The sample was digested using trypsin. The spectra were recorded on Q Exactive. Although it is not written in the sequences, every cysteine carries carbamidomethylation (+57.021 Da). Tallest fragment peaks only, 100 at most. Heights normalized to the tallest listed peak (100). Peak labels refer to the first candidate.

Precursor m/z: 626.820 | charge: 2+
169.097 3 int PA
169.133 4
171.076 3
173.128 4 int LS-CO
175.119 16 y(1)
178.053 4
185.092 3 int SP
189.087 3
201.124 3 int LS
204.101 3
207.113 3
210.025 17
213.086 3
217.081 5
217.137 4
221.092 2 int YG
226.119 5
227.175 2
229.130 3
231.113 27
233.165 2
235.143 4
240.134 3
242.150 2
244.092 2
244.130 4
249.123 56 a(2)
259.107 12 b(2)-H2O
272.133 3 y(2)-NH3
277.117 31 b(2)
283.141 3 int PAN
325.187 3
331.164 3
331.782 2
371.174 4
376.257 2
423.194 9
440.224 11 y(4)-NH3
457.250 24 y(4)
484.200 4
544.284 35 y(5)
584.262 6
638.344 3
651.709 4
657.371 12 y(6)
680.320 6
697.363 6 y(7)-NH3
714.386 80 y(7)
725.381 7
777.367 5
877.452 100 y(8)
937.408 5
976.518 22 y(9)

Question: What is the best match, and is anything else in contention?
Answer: EFVYGLSPANR
Probability: 0.99

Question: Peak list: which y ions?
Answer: y1, y4, y5, y6, y7, y8 and y9.

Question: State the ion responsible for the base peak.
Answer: m/z: 877.452 | Ion: y(8) | Description: the last 8 residues (YGLSPANR), charge 1+